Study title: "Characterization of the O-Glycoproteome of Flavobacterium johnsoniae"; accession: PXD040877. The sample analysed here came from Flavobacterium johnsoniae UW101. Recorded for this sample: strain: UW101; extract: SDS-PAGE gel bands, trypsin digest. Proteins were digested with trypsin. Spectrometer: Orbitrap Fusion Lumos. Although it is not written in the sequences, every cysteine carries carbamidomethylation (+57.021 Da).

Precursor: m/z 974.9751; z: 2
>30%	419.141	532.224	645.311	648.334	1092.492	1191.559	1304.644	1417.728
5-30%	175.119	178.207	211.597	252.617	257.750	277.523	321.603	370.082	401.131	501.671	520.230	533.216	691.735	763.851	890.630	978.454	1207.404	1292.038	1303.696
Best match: N[Deamidated]STDIILVNTNDKTEDR, 95%
Formula: C79H133N23O34
Calculated mass: 1947.9385 Da
Intensity explained: 65%
Backbone bonds with an ion: 8 of 16
Protein: Hypothetical lipoprotein (Fjoh_1435, A5FK08)
Protein's organism: Flavobacterium johnsoniae
Precursor neutral mass: 1947.936 Da
Fragment annotation:
| m/z | ion |
|---|---|
| 175.119 | y1 |
| 648.334 | y5 |
| 978.454 | y8 |
| 1092.492 | y9 |
| 1191.559 | y10 |
| 1304.644 | y11 |
| 1417.728 | y12 |
| 419.141 | b4 |
| 532.224 | b5 |
| 645.311 | b6 |
| 401.131 | b4-H2O |